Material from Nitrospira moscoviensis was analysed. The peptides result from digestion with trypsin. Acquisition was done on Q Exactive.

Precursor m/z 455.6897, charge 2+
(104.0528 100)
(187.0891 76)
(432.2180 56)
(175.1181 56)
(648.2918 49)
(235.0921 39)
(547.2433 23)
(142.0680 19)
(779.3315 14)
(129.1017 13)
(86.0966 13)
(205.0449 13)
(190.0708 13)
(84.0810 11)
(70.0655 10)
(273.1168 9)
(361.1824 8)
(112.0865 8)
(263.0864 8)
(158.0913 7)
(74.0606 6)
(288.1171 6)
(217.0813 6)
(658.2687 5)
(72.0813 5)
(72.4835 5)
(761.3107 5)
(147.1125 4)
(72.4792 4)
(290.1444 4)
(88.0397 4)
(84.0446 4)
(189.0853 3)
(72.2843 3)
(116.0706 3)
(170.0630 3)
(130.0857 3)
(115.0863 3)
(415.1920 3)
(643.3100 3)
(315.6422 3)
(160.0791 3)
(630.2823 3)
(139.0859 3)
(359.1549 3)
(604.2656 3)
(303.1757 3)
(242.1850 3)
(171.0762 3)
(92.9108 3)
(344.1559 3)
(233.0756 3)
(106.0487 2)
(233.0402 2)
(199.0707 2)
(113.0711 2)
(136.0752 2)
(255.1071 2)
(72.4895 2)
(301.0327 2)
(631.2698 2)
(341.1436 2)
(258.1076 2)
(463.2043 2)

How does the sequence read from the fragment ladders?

Precursor: m/z 455.6897; charge: 2+; neutral mass: 909.365 Da.

y ions read from the C-terminal end; the starting point is water plus a proton (19.018):
y1 175.1181: +156.1003 = R
y2 290.1444: +115.0263 = D
y3 361.1824: +71.0380 = A
y4 432.2180: +71.0356 = A
y5 547.2433: +115.0253 = D
y6 648.2918: +101.0485 = T
y7 779.3315: +131.0397 = M
Gap between the last y ion and the whole peptide (MH+): 131.04 = M

Result: MMTDAADR, 909.368 Da (calculated).

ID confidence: secure, 99%
Peaks accounted for:
* 175.1181 = y1
* 290.1444 = y2
* 361.1824 = y3
* 432.2180 = y4
* 547.2433 = y5
* 648.2918 = y6
* 779.3315 = y7
* 263.0864 = b2
* 158.0913 = y1-NH3
* 273.1168 = y2-NH3
* 344.1559 = y3-NH3
* 415.1920 = y4-NH3
* 630.2823 = y6-H2O
* 631.2698 = y6-NH3
* 315.6422 = y6-H2O++
* 235.0921 = a2
* 189.0853 = internal-TD-CO
* 199.0707 = internal-TD-H2O
* 217.0813 = internal-TD
* 258.1076 = internal-DAA
* 288.1171 = internal-TDA
* 359.1549 = internal-TDAA
* 74.0606 = immonium T
* 88.0397 = immonium D
* 104.0528 = immonium M
* 112.0865 = immonium R-NH3